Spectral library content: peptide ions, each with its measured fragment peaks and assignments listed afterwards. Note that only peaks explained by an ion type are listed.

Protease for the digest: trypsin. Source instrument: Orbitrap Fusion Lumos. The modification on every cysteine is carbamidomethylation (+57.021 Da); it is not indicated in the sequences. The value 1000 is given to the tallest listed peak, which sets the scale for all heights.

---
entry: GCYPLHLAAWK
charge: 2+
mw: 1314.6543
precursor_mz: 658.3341
mass_to_charge: [935.54,218.06,136.08,725.41,603.36,1098.61,129.10,159.09,475.27,588.35,147.11,532.32,983.48,838.49,333.19,348.20,190.06,130.09,912.43,461.29,110.07,404.23,393.22,841.40,251.15,381.12,322.19,316.17,419.75,813.41,1169.55,955.48]
h: [1000,643,451,394,329,314,183,175,166,165,164,163,161,131,122,113,106,104,91,88,87,80,69,66,64,51,32,29,26,25,23,20]
ion: ["y8","b2","imm Y","y6","int(PLHLAA)","y9","y1-H2O","imm W","y4","y5","y1","int(PLHLA)","b9","y7","y2","int(PLH)","a2","y1-NH3","b8","int(PLHL)","imm H","y3","int(HLAA)","b7","int(LH)","b3","int(HLA)","y2-NH3","y7(2+)","a7","b10","a9"]
How sure: firm, 99%

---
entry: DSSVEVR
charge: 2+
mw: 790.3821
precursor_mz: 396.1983
mass_to_charge: [589.33,403.23,274.19,175.07,502.30,175.12,159.11,185.06,272.09,203.07,385.22,257.16,158.09,187.11,316.15,229.12,201.12,676.36,571.32,386.21,658.35,102.05,169.10,572.31,485.27,211.11,387.20]
h: [1000,910,754,649,585,362,215,177,144,138,129,115,112,81,79,63,53,51,50,47,33,32,27,26,25,22,20]
ion: ["y5","y3","y2","a2","y4","y1","int(SV-CO)","b2-H2O","b3-H2O","b2","y3-H2O","y2-NH3","y1-NH3","int(SV)","int(SVE)","int(VE)","int(VE-CO)","y6","y5-H2O","y3-NH3","y6-H2O","imm E","int(SV-H2O)","y5-NH3","y4-NH3","int(VE-H2O)","precursor-H2O(2+)"]
How sure: firm, 99%

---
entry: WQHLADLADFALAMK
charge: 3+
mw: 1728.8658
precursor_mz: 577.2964
mass_to_charge: [795.40,751.35,533.31,680.38,120.08,866.44,462.27,278.15,437.21,147.11,349.19,734.33,159.09,452.20,1050.49,334.14,565.28,864.44,447.22,129.10,376.18,185.13,110.07,256.16,130.08,201.12,187.07,157.13,435.18,847.40,229.12,300.15,525.75,315.15]
h: [1000,880,772,601,534,516,491,469,419,417,409,371,370,359,309,300,285,284,230,196,181,142,130,129,127,105,102,89,83,71,69,67,66,65]
ion: ["y7","b6","y5","y6","imm F","y8","y4","y2","int(HLAD)","y1","y3","b6-NH3","imm W","b3","b9","int(ADF)","b4","b7","int(LADF)","y1-H2O","b6(2+)","int(LA)","imm H","int(ALA)","y1-NH3","int(DL-CO)","int(AD)","int(LA-CO)","b3-NH3","b7-NH3","int(DL)","int(LAD)","b9(2+)","b2"]
How sure: firm, 99%

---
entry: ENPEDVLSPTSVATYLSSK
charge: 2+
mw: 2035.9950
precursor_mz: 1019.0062
mass_to_charge: [342.13,1153.61,1240.64,1353.72,441.20,769.41,698.37,227.10,597.32,567.21,321.18,199.11,244.09,684.28,434.26,1452.80,226.08,554.28,667.26,324.12,641.31,955.51,456.17,1567.81,452.18,1135.59,1222.64,234.14,456.25,385.21,585.22,286.14,341.14,323.13,268.13,868.48,136.08,129.10,147.11,797.37,303.17,666.27]
h: [1000,651,556,317,287,219,182,159,147,131,129,111,111,108,101,73,69,60,57,57,55,50,48,46,45,44,43,39,39,33,32,32,31,31,30,30,28,28,28,28,28,27]
ion: ["int(PED)","y11","y12","y13","int(PEDV)","y7","y6","int(PE)","y5","b5-H2O","y3","int(PT)","b2","b6","y4","y14","b2-H2O","int(PEDVL)","b6-NH3","b3-NH3","int(PEDVLS)","y9","int(NPED)","y15","b4-H2O","y11-H2O","y12-H2O","y2","int(PTSVA)","int(PTSV)","b5","int(SPT)","b3","b3-H2O","int(SPT-H2O)","y8","imm Y","y1-H2O","y1","b7","y3-H2O","b6-H2O"]
How sure: firm, 99%